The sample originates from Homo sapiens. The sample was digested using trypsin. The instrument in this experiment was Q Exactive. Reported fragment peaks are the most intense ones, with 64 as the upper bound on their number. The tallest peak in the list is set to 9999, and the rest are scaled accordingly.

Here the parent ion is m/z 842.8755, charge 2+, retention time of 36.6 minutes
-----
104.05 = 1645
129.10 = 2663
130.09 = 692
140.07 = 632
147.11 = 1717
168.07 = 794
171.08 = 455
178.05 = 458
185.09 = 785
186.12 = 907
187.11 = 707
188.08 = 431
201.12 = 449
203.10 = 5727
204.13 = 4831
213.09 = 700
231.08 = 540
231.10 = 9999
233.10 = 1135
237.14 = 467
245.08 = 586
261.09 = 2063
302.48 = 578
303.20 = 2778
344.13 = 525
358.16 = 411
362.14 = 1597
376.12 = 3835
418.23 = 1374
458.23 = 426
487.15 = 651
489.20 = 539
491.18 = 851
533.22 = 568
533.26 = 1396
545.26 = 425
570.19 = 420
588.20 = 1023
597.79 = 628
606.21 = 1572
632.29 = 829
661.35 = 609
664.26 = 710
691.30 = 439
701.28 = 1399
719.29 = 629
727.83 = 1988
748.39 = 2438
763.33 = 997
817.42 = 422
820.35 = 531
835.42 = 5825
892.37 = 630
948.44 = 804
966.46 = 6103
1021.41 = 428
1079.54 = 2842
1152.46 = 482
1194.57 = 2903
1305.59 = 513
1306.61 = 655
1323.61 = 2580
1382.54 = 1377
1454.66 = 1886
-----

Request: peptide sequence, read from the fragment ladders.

Precursor neutral mass is 1683.736 Da (m/z 842.8755, charge state 2+).

y series (read from the C-terminus; start 19.018, water plus a proton):
y1 147.11: +128.09 = K
y2 204.13: +57.02 = G
y3 303.20: +99.07 = V
y4 418.23: +115.03 = D
y5 533.26: +115.03 = D
y6 661.35: +128.09 = K
y7 748.39: +87.04 = S
y8 835.42: +87.03 = S
y9 966.46: +131.04 = M
y10 1079.54: +113.08 = L/I
y11 1194.57: +115.03 = D
y12 1323.61: +129.04 = E
y13 1454.66: +131.05 = M
Subtracting the last y ion from MH+: 230.08 = possibly E + T (order not shown)

b series, reading in from the N-terminus, initial value a proton (1.007):
b2 231.10: +230.09 = possibly E + T, or M + V (order not shown)
b3 362.14: +131.04 = M
b4 491.18: +129.04 = E
b5 606.21: +115.03 = D
b6 719.29: +113.08 = L/I
b? 1382.54: +663.25 = a gap, not read here
Delta mass, final b ion to full peptide (MH+ minus water): 284.19 = possibly K + R (order not shown)

Putting the steps together: <230.09>MEDLMSSKDDVGK. This is not a full sequence. Leu and Ile weigh the same, so both are written L.

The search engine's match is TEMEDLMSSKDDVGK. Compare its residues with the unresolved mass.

230.09 = TE (calculated 230.090)
Whole peptide: calculated 1683.733 Da, measured 1683.736.

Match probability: 0.99
Fragment annotation:
- b2, 231.10
- y9, 966.46
- y8, 835.42
- a2, 203.10
- y2, 204.13
- int. MED, 376.12
- y11, 1194.57
- y10, 1079.54
- y3, 303.20
- y1-H2O, 129.10
- y12, 1323.61
- y7, 748.39
- int. EM, 261.09
- y13++, 727.83
- y13, 1454.66
- y1, 147.11
- immonium M, 104.05
- b3, 362.14
- b5, 606.21
- b6-H2O, 701.28
- y5, 533.26
- b12, 1382.54
- y4, 418.23
- int. EM-CO, 233.10
- b5-H2O, 588.20
- y2-H2O, 186.12
- b4, 491.18
- y9-H2O, 948.44
- y2-NH3, 187.11
- b2-H2O, 213.09
- y1-NH3, 130.09
- b6, 719.29
- y11++, 597.79
- y6, 661.35
- int. ED, 245.08
- int. MEDL, 489.20
- b3-H2O, 344.13
- y12-H2O, 1305.59
- a6, 691.30
- int. KDDV, 458.23
- int. EDL, 358.16